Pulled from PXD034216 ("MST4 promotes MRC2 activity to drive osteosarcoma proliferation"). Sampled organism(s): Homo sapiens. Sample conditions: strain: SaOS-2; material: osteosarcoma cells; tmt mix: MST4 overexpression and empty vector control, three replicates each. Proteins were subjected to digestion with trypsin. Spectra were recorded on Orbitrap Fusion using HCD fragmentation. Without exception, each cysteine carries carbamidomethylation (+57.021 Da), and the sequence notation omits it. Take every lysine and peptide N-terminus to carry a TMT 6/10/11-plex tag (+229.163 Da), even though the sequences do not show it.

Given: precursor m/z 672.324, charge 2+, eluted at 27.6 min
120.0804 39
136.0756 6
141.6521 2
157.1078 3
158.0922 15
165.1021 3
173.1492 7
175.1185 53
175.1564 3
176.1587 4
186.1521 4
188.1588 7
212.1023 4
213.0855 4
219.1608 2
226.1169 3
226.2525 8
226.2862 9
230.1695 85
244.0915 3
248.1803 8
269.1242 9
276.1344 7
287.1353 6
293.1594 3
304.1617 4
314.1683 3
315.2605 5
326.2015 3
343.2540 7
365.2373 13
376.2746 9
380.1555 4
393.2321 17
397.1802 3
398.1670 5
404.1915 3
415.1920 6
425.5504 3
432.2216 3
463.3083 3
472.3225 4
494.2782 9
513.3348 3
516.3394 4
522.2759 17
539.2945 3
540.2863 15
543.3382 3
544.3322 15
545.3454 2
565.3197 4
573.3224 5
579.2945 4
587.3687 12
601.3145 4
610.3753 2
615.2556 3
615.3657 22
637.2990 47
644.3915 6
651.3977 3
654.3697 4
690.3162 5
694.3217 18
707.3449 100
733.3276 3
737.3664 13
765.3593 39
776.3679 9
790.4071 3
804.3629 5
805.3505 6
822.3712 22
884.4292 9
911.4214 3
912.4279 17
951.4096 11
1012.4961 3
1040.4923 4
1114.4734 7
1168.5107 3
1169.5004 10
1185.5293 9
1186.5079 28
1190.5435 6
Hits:
* YEN(+0.98)GAFQER 99%
PTMs: deamidation on N3 | Elemental formula: C56[13C]4H87N14[15N]O20 | Calculated mass: 1342.6356 Da | Intensity explained: 65% | Backbone bonds with an ion: 8 of 8 | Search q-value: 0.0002 | Protein match: Thymidylate kinase (DTYMK, P23919) | Residues: 151-159 | Species: Homo sapiens | Neutral mass: 1342.633 Da
What each peak is:
F immonium 120.0804
Y immonium 136.0756
y1-H2O 157.1078
y1-NH3 158.0922
y1 175.1185
cleaved tag 230.1695
internal-N(+0.98)GA 244.0915
internal-FQ 276.1344
y2-NH3 287.1353
y2 304.1617
a1 365.2373
b1 393.2321
internal-GAFQ 404.1915
y3-NH3 415.1920
y3 432.2216
a2 494.2782
b2 522.2759
y4 579.2945
b3 637.2990
y6-NH3 690.3162
b4 694.3217
y6 707.3449
a5 737.3664
b5 765.3593
y7-H2O 804.3629
y7-NH3 805.3505
y7 822.3712
a6 884.4292
b6 912.4279
y8 951.4096
a7 1012.4961
b7 1040.4923